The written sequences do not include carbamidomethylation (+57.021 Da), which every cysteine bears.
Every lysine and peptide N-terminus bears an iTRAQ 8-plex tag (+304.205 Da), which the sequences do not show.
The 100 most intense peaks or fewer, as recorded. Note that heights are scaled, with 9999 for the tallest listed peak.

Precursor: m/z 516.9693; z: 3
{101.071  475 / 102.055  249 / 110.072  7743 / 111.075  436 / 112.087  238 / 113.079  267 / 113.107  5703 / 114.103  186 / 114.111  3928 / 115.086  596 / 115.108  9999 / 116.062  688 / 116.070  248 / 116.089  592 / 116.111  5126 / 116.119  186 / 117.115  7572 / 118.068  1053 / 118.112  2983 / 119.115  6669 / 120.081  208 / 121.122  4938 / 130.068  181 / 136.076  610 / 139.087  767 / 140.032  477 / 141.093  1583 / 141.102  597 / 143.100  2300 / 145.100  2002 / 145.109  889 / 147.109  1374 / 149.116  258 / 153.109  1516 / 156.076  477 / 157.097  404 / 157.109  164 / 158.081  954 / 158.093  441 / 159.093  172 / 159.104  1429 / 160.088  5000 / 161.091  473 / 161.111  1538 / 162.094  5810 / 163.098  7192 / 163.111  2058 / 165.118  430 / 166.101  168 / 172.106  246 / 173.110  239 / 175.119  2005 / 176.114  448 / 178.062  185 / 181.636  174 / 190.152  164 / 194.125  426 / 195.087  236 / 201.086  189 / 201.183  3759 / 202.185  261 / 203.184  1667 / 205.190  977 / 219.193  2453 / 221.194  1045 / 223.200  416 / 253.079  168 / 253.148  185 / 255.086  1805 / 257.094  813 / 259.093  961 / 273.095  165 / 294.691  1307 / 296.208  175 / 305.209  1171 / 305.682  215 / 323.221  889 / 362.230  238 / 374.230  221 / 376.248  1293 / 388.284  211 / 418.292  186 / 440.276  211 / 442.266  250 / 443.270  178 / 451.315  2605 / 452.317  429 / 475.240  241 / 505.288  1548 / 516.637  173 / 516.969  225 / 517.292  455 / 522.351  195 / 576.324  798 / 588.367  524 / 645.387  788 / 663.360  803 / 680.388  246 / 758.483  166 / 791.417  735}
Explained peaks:
ion	m/z
y1 +K	451.315
y2 +H	588.367
y2²⁺	294.691
y3 +G	645.387
y4 +L	758.483
b1 +A	376.248
b2 +E	505.288
b3 +A	576.324
b4 +S	663.360
b5 +Q	791.417
p³⁺	516.969
imm. Q	101.071
imm. E	102.055
imm. H	110.072
intact tag	305.209
reporter ion	113.107
reporter ion	114.103
reporter ion	114.111
reporter ion	115.108
reporter ion	116.111
reporter ion	116.119
reporter ion	117.115
reporter ion	118.112
reporter ion	119.115
reporter ion	121.122
imm. H+i	111.075
y1+i	452.317
Call: AEASQLGHK
Match probability: 0.99
Share of listed intensity explained: 51%
Bonds covered: 8 of 8
Protein: Talin-1 (TLN1, Q9Y490)
Protein positions: 1722-1730
Protein's organism: Homo sapiens
Precursor neutral mass: 1547.886 Da

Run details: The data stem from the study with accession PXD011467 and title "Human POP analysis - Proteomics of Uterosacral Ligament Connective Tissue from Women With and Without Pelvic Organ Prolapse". The sample analysed here came from Homo sapiens. The proteins had been digested by trypsin. Data were collected on Q Exactive.